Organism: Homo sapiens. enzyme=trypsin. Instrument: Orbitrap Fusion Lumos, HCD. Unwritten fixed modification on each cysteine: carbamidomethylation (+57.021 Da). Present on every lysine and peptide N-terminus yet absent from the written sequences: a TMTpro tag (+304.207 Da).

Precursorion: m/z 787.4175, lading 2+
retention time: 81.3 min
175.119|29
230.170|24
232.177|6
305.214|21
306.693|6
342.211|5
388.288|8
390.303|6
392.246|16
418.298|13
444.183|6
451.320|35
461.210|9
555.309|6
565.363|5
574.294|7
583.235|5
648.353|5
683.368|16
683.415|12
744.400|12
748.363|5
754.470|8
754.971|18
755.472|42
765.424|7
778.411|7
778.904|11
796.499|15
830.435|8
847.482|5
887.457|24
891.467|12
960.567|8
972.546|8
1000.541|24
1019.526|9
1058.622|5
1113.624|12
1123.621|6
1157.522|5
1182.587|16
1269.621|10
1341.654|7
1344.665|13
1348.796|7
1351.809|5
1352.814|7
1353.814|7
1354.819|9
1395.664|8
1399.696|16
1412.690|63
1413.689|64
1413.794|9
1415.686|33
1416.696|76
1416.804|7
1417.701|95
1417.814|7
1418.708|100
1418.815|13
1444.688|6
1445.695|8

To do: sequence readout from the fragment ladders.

Taking the precursor at m/z 787.4175 with its charge of 2+, we get a neutral mass of 1572.820 Da.

Starting from water plus a proton (19.018), the y series reads from the C-terminus:
y1 175.119: +156.101 = R
y? 461.210: +286.091 = a stretch that the mass alone does not identify
y? 574.294: +113.084 = L/I
y? 744.400: +170.106 = a gap, perhaps A + V, or G + L/I
y? 891.467: +147.067 = F
y? 1019.526: +128.059 = Q
y? 1182.587: +163.061 = Y
Step from the final y ion to the whole peptide (MH+): 391.24 = S with the terminal +304.21

With a proton (1.007) as the starting point, the b ladder from the N-terminus reads:
b1 392.246: +391.239 = S with the terminal +304.21
b2 555.309: +163.063 = Y
b3 683.368: +128.059 = Q
b4 830.435: +147.067 = F
b5 887.457: +57.022 = G
b6 1000.541: +113.084 = L/I
b7 1113.624: +113.083 = L/I

These singly charged ions give only part of the sequence: SYQFGLL<286.091>R. L is written for L/I.

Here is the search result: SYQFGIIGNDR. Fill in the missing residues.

GND accounts for the 286.091 gap (calc. 286.091).
Peptide mass: 1572.822 Da (calculated).

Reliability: 99%
Assignments:
m/z 175.119: y1
m/z 887.457: b5
m/z 1000.541: b6
m/z 305.214: cleaved tag
m/z 683.368: b3
m/z 1182.587: y10
m/z 392.246: b1
m/z 891.467: y8
m/z 744.400: y7
m/z 1113.624: b7
m/z 778.904: precursor-NH3^2
m/z 461.210: y4
m/z 1019.526: y9
m/z 972.546: a6
m/z 830.435: b4
m/z 574.294: y5
m/z 778.411: precursor-H2O^2
m/z 444.183: y4-NH3
m/z 555.309: b2